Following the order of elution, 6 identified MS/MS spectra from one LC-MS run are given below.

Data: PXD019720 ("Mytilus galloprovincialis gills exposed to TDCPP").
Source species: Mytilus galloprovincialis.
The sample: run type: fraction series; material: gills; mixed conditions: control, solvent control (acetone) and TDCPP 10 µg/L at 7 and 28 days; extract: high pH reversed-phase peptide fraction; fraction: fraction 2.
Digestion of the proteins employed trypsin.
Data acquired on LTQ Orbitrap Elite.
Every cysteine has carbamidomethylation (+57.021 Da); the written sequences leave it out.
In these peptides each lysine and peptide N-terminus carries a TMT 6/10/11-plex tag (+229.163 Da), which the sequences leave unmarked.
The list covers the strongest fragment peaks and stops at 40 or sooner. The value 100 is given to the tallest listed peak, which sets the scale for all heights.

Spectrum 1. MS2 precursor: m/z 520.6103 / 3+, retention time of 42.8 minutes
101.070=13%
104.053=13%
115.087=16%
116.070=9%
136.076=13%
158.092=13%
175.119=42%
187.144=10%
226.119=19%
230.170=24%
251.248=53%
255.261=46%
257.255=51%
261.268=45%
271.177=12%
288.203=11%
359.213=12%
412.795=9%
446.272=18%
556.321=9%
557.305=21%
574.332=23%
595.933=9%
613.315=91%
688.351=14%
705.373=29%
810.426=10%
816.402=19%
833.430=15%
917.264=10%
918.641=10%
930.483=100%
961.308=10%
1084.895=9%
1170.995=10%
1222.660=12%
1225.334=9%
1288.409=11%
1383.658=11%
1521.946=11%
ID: ERDPQMQGTIR, confident, 99%
Mods: only the fixed ones; Backbone bonds with an ion: 8 of 10
Peak assignments: 175.119: y_1, 288.203: y_2, 446.272: y_4, 574.332: y_5, 705.373: y_6, 833.430: y_7, 930.483: y_8, 359.213: b_1, 158.092: y_1-NH3, 271.177: y_2-NH3, 556.321: y_5-H2O, 557.305: y_5-NH3, 688.351: y_6-NH3, 816.402: y_7-NH3, 613.315: b_3-NH3, 226.119: internal-PQ, 101.070: Imm-Q, 104.053: Imm-M, 230.170: cleaved tag

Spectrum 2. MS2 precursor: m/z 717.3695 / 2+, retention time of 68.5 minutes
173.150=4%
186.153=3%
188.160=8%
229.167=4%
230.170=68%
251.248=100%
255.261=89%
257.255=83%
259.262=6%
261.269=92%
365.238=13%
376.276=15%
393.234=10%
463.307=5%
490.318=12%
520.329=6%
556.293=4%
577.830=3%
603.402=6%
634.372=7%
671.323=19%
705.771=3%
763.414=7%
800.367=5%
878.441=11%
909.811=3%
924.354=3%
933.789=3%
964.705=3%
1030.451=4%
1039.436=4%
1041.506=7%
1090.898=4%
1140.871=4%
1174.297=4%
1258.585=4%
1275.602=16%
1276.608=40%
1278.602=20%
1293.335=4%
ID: YYDENGSK, confident, 99%
Mods: only the fixed ones; Backbone bonds with an ion: 7 of 7
Peak assignments: 376.276: y_1, 463.307: y_2, 520.329: y_3, 634.372: y_4, 763.414: y_5, 878.441: y_6, 1041.506: y_7, 393.234: b_1, 556.293: b_2, 671.323: b_3, 800.367: b_4, 365.238: a_1, 230.170: cleaved tag

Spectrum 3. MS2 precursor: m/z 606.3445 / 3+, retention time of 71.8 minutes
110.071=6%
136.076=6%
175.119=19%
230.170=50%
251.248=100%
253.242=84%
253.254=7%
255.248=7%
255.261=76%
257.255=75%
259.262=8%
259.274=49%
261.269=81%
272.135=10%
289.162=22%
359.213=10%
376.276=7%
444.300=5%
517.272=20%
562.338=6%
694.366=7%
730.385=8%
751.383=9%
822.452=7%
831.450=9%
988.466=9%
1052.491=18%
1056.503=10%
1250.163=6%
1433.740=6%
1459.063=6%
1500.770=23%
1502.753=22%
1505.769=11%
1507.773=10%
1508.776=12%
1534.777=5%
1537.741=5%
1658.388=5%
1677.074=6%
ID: EIKEENVVENR, probable, 90%
Mods: only the fixed ones; Backbone bonds with an ion: 6 of 10
Peak assignments: 175.119: y_1, 289.162: y_2, 517.272: y_4, 730.385: y_6, 988.466: y_8, 359.213: b_1, 272.135: y_2-NH3, 444.300: a_2, 230.170: cleaved tag

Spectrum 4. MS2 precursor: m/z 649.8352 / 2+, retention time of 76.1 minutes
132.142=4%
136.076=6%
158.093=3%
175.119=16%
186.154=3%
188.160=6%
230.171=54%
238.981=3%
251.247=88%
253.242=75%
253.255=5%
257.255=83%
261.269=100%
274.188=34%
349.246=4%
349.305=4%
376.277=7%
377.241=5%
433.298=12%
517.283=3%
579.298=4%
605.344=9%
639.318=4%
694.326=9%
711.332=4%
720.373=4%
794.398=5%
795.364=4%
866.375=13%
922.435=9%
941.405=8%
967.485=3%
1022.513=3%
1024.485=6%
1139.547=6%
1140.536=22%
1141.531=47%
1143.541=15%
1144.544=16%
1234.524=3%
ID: FSDDGDGK, probable, 90%
Mods: only the fixed ones; Backbone bonds with an ion: 5 of 7
Peak assignments: 376.277: y_1, 433.298: y_2, 605.344: y_4, 720.373: y_5, 922.435: y_7, 377.241: b_1, 579.298: b_3, 694.326: b_4, 866.375: b_6, 349.246: a_1, 230.171: cleaved tag

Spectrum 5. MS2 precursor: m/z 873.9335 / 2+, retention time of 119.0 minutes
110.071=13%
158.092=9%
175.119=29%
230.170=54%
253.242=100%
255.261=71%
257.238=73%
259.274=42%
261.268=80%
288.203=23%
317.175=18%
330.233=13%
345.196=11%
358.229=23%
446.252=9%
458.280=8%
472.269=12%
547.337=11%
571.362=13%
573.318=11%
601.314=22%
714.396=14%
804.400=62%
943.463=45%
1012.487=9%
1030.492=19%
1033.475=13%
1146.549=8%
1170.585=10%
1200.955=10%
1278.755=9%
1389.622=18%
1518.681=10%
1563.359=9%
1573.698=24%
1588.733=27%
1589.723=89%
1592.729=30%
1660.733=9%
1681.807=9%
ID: QNELNDSWNELR, confident, 99%
Mods: only the fixed ones; Backbone bonds with an ion: 8 of 11
Peak assignments: 175.119: y_1, 288.203: y_2, 804.400: y_6, 1033.475: y_8, 1146.549: y_9, 1389.622: y_11, 358.229: b_1, 472.269: b_2, 601.314: b_3, 714.396: b_4, 943.463: b_6, 1030.492: b_7, 158.092: y_1-NH3, 1012.487: b_7-H2O, 330.233: a_1, 573.318: a_3, 230.170: cleaved tag

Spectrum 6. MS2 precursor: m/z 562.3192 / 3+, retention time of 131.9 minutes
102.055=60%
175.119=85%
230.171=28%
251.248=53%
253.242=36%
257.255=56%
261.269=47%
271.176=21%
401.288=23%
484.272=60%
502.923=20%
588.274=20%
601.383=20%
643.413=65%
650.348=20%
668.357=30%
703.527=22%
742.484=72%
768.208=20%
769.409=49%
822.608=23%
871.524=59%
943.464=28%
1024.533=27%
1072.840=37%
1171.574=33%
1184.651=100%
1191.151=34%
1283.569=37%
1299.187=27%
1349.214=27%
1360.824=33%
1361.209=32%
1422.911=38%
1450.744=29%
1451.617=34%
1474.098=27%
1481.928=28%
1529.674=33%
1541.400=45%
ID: RDPSEEVEILLR, confident, 99%
Mods: only the fixed ones; Backbone bonds with an ion: 8 of 11
Peak assignments: 175.119: y_1, 401.288: y_3, 643.413: y_5, 742.484: y_6, 871.524: y_7, 1184.651: y_10, 650.348: y_11++, 943.464: b_6, 1171.574: b_8, 271.176: y_2-NH3, 484.272: b_2-NH3, 668.357: b_4-NH3, 1024.533: b_7-H2O, 102.055: Imm-E, 230.171: cleaved tag